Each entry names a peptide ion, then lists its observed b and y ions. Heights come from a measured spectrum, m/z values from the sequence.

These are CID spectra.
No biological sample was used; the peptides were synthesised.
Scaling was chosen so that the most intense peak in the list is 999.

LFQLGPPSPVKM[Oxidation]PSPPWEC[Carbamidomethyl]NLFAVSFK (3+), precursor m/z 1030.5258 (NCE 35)
#1 m=381.213 h=30 "y3"
#2 m=389.218 h=30 "b3"
#3 m=480.282 h=10 "y4"
#4 m=502.302 h=20 "b4"
#5 m=543.276 h=10 "y9++"
#6 m=551.319 h=20 "y5"
#7 m=559.324 h=60 "b5"
#8 m=656.377 h=20 "b6"
#9 m=698.387 h=20 "y6"
#10 m=748.403 h=90 "b14++"
#11 m=749.363 h=30 "y12++"
#12 m=797.890 h=999 "y13++"
#13 m=811.471 h=10 "y7"
#14 m=840.461 h=20 "b8"
#15 m=841.406 h=20 "y14++"
#16 m=889.932 h=100 "y15++"
#17 m=925.514 h=10 "y8"
#18 m=937.514 h=30 "b9"
#19 m=938.495 h=70 "b17++"
#20 m=963.450 h=20 "y16++"
#21 m=1003.016 h=30 "b18++"
#22 m=1085.545 h=30 "y9"
#23 m=1125.558 h=60 "y19++"
#24 m=1164.678 h=20 "b11"
#25 m=1169.074 h=10 "y20++"
#26 m=1214.587 h=40 "y10"
#27 m=1217.600 h=50 "y21++"
#28 m=1266.127 h=539 "y22++"
#29 m=1270.129 h=20 "b22++"
#30 m=1294.637 h=280 "y23++"
#31 m=1305.648 h=10 "b23++"
#32 m=1311.713 h=40 "b12"
#33 m=1351.179 h=20 "y24++"
#34 m=1400.667 h=20 "y11"
#35 m=1408.766 h=20 "b13"
#36 m=1495.798 h=210 "b14"
#37 m=1497.719 h=150 "y12"
#38 m=1594.772 h=130 "y13"
#39 m=1778.857 h=10 "y15"

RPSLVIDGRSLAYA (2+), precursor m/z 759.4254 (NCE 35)
#1 m=254.161 h=30 "b2"
#2 m=369.201 h=10 "y7++"
#3 m=426.714 h=30 "y8++"
#4 m=454.277 h=20 "b4"
#5 m=483.256 h=10 "y9++"
#6 m=497.793 h=50 "b9++"
#7 m=524.271 h=50 "y5"
#8 m=532.790 h=30 "y10++"
#9 m=541.309 h=120 "b10++"
#10 m=553.346 h=40 "b5"
#11 m=589.332 h=20 "y11++"
#12 m=597.851 h=30 "b11++"
#13 m=633.370 h=50 "b12++"
#14 m=666.430 h=80 "b6"
#15 m=680.373 h=20 "y6"
#16 m=681.375 h=20 "y13++"
#17 m=714.902 h=320 "b13++"
#18 m=737.394 h=999 "y7"
#19 m=781.457 h=759 "b7"
#20 m=838.478 h=20 "b8"
#21 m=852.421 h=40 "y8"
#22 m=965.505 h=20 "y9"
#23 m=1064.573 h=40 "y10"
#24 m=1177.658 h=30 "y11"
#25 m=1264.690 h=60 "y12"
#26 m=1265.732 h=30 "b12"
#27 m=1361.742 h=100 "y13"

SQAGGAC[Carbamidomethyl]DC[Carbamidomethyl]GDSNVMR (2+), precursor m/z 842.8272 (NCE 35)
#1 m=287.135 h=40 "b3"
#2 m=306.159 h=140 "y2"
#3 m=344.156 h=20 "b4"
#4 m=401.178 h=30 "b5"
#5 m=405.228 h=90 "y3"
#6 m=472.215 h=40 "b6"
#7 m=519.271 h=120 "y4"
#8 m=606.303 h=320 "y5"
#9 m=607.223 h=90 "y10++"
#10 m=632.246 h=50 "b7"
#11 m=671.253 h=30 "y12++"
#12 m=699.763 h=150 "y13++"
#13 m=721.330 h=110 "y6"
#14 m=735.282 h=999 "y14++"
#15 m=747.273 h=130 "b8"
#16 m=778.351 h=270 "y7"
#17 m=799.311 h=30 "y15++"
#18 m=907.303 h=50 "b9"
#19 m=938.382 h=300 "y8"
#20 m=964.325 h=20 "b10"
#21 m=1053.409 h=320 "y9"
#22 m=1079.352 h=150 "b11"
#23 m=1166.384 h=40 "b12"
#24 m=1213.439 h=519 "y10"
#25 m=1280.427 h=50 "b13"
#26 m=1284.477 h=130 "y11"
#27 m=1341.498 h=130 "y12"
#28 m=1379.495 h=120 "b14"
#29 m=1398.520 h=400 "y13"
#30 m=1469.557 h=260 "y14"
#31 m=1510.536 h=80 "b15"

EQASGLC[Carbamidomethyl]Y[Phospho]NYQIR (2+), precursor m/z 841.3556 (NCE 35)
#1 m=288.203 h=110 "y2"
#2 m=329.146 h=50 "b3"
#3 m=416.262 h=260 "y3"
#4 m=468.702 h=60 "y6++"
#5 m=473.199 h=20 "b5"
#6 m=548.718 h=120 "y7++"
#7 m=579.325 h=290 "y4"
#8 m=586.283 h=120 "b6"
#9 m=605.260 h=70 "y8++"
#10 m=677.286 h=400 "y10++"
#11 m=693.368 h=320 "y5"
#12 m=712.805 h=629 "y11++"
#13 m=746.314 h=130 "b7"
#14 m=776.834 h=400 "y12++"
#15 m=936.398 h=460 "y6"
#16 m=989.343 h=60 "b8"
#17 m=1096.428 h=999 "y7"
#18 m=1103.386 h=40 "b9"
#19 m=1209.512 h=190 "y8"
#20 m=1266.450 h=390 "b10"
#21 m=1353.566 h=230 "y10"
#22 m=1394.508 h=10 "b11"
#23 m=1424.603 h=80 "y11"
#24 m=1507.592 h=80 "b12"

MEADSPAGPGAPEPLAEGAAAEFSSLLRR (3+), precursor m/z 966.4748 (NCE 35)
#1 m=332.127 h=10 "b3"
#2 m=439.764 h=20 "y7++"
#3 m=534.186 h=50 "b5"
#4 m=557.388 h=20 "y4"
#5 m=610.841 h=10 "y11++"
#6 m=639.352 h=20 "y12++"
#7 m=702.276 h=40 "b7"
#8 m=703.873 h=20 "y13++"
#9 m=739.392 h=10 "y14++"
#10 m=759.298 h=90 "b8"
#11 m=844.460 h=100 "y16++"
#12 m=856.351 h=10 "b9"
#13 m=908.981 h=10 "y17++"
#14 m=913.372 h=20 "b10"
#15 m=957.508 h=919 "y18++"
#16 m=984.409 h=80 "b11"
#17 m=993.026 h=160 "y19++"
#18 m=1021.537 h=80 "y20++"
#19 m=1070.063 h=999 "y21++"
#20 m=1098.574 h=549 "y22++"
#21 m=1134.093 h=140 "y23++"
#22 m=1182.619 h=889 "y24++"
#23 m=1226.135 h=110 "y25++"
#24 m=1319.167 h=50 "y27++"

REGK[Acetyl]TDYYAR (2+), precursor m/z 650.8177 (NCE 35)
#1 m=286.151 h=20 "b2"
#2 m=409.219 h=10 "y3"
#3 m=446.712 h=10 "b7++"
#4 m=513.278 h=20 "b4"
#5 m=528.243 h=10 "b8++"
#6 m=572.283 h=999 "y4"
#7 m=572.767 h=180 "y9++"
#8 m=614.326 h=30 "b5"
#9 m=687.310 h=20 "y5"
#10 m=729.353 h=929 "b6"
#11 m=788.357 h=30 "y6"
#12 m=892.416 h=90 "b7"
#13 m=1015.484 h=80 "y8"
#14 m=1055.479 h=90 "b8"
#15 m=1126.516 h=130 "b9"
#16 m=1144.527 h=90 "y9"

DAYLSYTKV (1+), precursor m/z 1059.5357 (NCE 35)
#1 m=347.229 h=149 "y3"
#2 m=350.135 h=333 "b3"
#3 m=463.219 h=264 "b4"
#4 m=510.292 h=448 "y4"
#5 m=550.251 h=299 "b5"
#6 m=597.324 h=781 "y5"
#7 m=710.408 h=425 "y6"
#8 m=713.314 h=287 "b6"
#9 m=814.362 h=987 "b7"
#10 m=873.472 h=390 "y7"
#11 m=942.457 h=161 "b8"
#12 m=944.509 h=999 "y8"

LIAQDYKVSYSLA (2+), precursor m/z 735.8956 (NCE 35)
#1 m=227.175 h=89 "b2"
#2 m=290.171 h=89 "y3"
#3 m=298.213 h=75 "b3"
#4 m=426.271 h=119 "b4"
#5 m=453.234 h=134 "y4"
#6 m=523.264 h=45 "y9++"
#7 m=540.266 h=134 "y5"
#8 m=541.298 h=239 "b5"
#9 m=587.293 h=119 "y10++"
#10 m=591.314 h=343 "b10++"
#11 m=622.812 h=418 "y11++"
#12 m=634.830 h=805 "b11++"
#13 m=639.335 h=119 "y6"
#14 m=679.354 h=134 "y12++"
#15 m=691.372 h=999 "b12++"
#16 m=704.361 h=507 "b6"
#17 m=767.430 h=194 "y7"
#18 m=832.456 h=224 "b7"
#19 m=930.493 h=268 "y8"
#20 m=931.525 h=507 "b8"
#21 m=1018.557 h=328 "b9"
#22 m=1045.520 h=328 "y9"
#23 m=1173.579 h=164 "y10"
#24 m=1181.620 h=373 "b10"
#25 m=1244.616 h=432 "y11"
#26 m=1268.652 h=373 "b11"

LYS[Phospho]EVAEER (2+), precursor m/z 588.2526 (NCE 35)
#1 m=175.119 h=40 "y1"
#2 m=277.155 h=340 "b2"
#3 m=304.162 h=360 "y2"
#4 m=433.204 h=430 "y3"
#5 m=444.153 h=140 "b3"
#6 m=504.241 h=999 "y4"
#7 m=531.711 h=210 "y8++"
#8 m=573.196 h=80 "b4"
#9 m=603.310 h=370 "y5"
#10 m=672.264 h=180 "b5"
#11 m=732.352 h=220 "y6"
#12 m=743.301 h=60 "b6"
#13 m=872.344 h=70 "b7"
#14 m=899.351 h=699 "y7"
#15 m=1001.386 h=30 "b8"
#16 m=1062.414 h=40 "y8"

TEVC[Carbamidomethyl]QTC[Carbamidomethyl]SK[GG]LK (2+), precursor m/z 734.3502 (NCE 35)
#1 m=231.098 h=120 "b2"
#2 m=260.197 h=70 "y2"
#3 m=330.166 h=70 "b3"
#4 m=489.755 h=20 "y7++"
#5 m=490.197 h=50 "b4"
#6 m=502.335 h=80 "y3"
#7 m=569.771 h=310 "y8++"
#8 m=589.367 h=180 "y4"
#9 m=618.255 h=50 "b5"
#10 m=619.305 h=999 "y9++"
#11 m=661.297 h=30 "b10++"
#12 m=683.826 h=50 "y10++"
#13 m=719.303 h=50 "b6"
#14 m=749.397 h=290 "y5"
#15 m=850.445 h=440 "y6"
#16 m=879.333 h=30 "b7"
#17 m=966.366 h=20 "b8"
#18 m=978.504 h=300 "y7"
#19 m=1138.534 h=340 "y8"
#20 m=1208.503 h=80 "b9"
#21 m=1237.603 h=90 "y9"
#22 m=1321.588 h=110 "b10"

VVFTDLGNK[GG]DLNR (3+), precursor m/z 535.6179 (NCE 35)
#1 m=199.144 h=60 "b2"
#2 m=517.273 h=10 "y4"
#3 m=522.283 h=30 "y8++"
#4 m=579.797 h=10 "y9++"
#5 m=630.321 h=60 "y10++"
#6 m=703.855 h=999 "y11++"
#7 m=753.389 h=30 "y12++"

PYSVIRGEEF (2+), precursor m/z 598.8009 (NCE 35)
#1 m=261.123 h=200 "b2"
#2 m=295.129 h=67 "y2"
#3 m=348.155 h=83 "b3"
#4 m=375.693 h=33 "y6++"
#5 m=387.219 h=50 "b7++"
#6 m=424.171 h=17 "y3"
#7 m=447.224 h=67 "b4"
#8 m=451.740 h=117 "b8++"
#9 m=481.193 h=50 "y4"
#10 m=516.261 h=999 "b9++"
#11 m=550.275 h=33 "y9++"
#12 m=560.308 h=50 "b5"
#13 m=637.294 h=200 "y5"
#14 m=716.409 h=150 "b6"
#15 m=750.378 h=216 "y6"
#16 m=773.430 h=33 "b7"
#17 m=849.446 h=100 "y7"
#18 m=902.473 h=233 "b8"
#19 m=936.479 h=616 "y8"
#20 m=1031.516 h=183 "b9"
#21 m=1099.542 h=67 "y9"

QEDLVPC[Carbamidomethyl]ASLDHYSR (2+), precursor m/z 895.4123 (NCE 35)
#1 m=373.135 h=22 "b3"
#2 m=425.214 h=11 "y3"
#3 m=486.219 h=45 "b4"
#4 m=554.746 h=11 "y9++"
#5 m=562.273 h=56 "y4"
#6 m=585.288 h=90 "b5"
#7 m=603.272 h=213 "y10++"
#8 m=652.806 h=45 "y11++"
#9 m=677.300 h=34 "y5"
#10 m=682.341 h=22 "b6"
#11 m=709.348 h=56 "y12++"
#12 m=764.840 h=45 "b13++"
#13 m=766.862 h=67 "y13++"
#14 m=790.384 h=34 "y6"
#15 m=808.357 h=11 "b14++"
#16 m=831.383 h=202 "y14++"
#17 m=842.371 h=56 "b7"
#18 m=877.416 h=775 "y7"
#19 m=948.453 h=34 "y8"
#20 m=1108.484 h=11 "y9"
#21 m=1113.525 h=11 "b10"
#22 m=1205.537 h=999 "y10"
#23 m=1304.605 h=45 "y11"
#24 m=1417.689 h=11 "y12"
#25 m=1615.706 h=22 "b14"

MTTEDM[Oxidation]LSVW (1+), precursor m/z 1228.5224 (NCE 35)
#1 m=504.282 h=19 "y4"
#2 m=578.213 h=94 "b5"
#3 m=651.317 h=75 "y5"
#4 m=725.248 h=57 "b6"
#5 m=766.344 h=38 "y6"
#6 m=838.332 h=283 "b7"
#7 m=895.387 h=38 "y7"
#8 m=925.364 h=264 "b8"
#9 m=996.434 h=132 "y8"
#10 m=1024.433 h=999 "b9"